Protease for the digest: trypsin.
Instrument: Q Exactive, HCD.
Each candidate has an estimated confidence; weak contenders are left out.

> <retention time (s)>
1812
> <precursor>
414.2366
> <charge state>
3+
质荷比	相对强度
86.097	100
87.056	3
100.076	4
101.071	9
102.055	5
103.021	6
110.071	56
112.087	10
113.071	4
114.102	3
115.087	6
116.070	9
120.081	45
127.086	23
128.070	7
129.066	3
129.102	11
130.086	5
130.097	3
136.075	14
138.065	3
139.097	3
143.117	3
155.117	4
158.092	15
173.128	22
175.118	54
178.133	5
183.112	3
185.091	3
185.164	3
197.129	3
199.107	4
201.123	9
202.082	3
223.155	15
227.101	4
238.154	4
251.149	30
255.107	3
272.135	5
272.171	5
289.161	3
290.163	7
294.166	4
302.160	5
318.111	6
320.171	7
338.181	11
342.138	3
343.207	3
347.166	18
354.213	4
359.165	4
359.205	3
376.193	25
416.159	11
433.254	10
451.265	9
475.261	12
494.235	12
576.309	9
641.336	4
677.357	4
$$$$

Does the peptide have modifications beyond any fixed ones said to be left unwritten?
No, nothing to report.

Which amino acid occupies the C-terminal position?
Arginine, symbol R.

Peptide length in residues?
11 residues in total.

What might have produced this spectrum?
HLSLLTTVSNR (confidence 0.99)

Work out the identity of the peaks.
86.097,imm(L/I)
87.056,imm(N)
110.071,imm(H)
112.087,imm(R-NH3)
158.092,y1-NH3
173.128,internal-LS-CO
175.118,y1
183.112,internal-LS-H2O
201.123,internal-LS
202.082,internal-SN
223.155,a2
251.149,b2
272.135,y2-NH3
289.161,y2
320.171,b3-H2O
338.181,b3
359.165,y3-NH3
376.193,y3
451.265,b4
475.261,y4
576.309,y5
677.357,y6

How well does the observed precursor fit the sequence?
Calculated m/z 414.2385 implies an error of -4.5 ppm.

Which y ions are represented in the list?
y1, y2, y3, y4, y5 and y6.

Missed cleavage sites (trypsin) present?
None were missed.

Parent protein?
Vitamin D-binding protein (GC, A0ABM5E801), residues 164 to 174.